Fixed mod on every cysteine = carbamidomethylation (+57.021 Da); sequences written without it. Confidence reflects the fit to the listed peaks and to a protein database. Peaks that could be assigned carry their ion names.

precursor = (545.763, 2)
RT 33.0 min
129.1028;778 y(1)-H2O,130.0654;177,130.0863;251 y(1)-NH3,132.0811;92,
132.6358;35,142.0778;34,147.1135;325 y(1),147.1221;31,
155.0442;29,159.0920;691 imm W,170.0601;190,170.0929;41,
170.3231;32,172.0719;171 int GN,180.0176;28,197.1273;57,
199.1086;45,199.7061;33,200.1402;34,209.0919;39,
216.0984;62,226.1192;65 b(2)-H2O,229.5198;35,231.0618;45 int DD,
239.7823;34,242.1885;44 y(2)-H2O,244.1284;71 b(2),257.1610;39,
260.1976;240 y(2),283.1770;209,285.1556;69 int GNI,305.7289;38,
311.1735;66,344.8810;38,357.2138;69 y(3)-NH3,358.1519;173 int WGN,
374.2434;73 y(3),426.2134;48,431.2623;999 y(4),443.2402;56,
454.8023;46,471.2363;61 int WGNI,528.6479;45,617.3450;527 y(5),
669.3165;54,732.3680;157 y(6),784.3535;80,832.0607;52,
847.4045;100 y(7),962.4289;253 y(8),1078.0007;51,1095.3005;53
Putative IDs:
1. KDDDWGNIK 99%
Modifications: none; Chemical formula: C47H71N13O17; Calculated monoisotopic mass: 1089.5091 Da; Bond coverage: 8 of 8; Taxon: Homo sapiens; Neutral mass: 1089.511 Da; Order not fixed by the main ion series: none

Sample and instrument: The biological material was derived from Homo sapiens. The spectra were recorded with HCD fragmentation.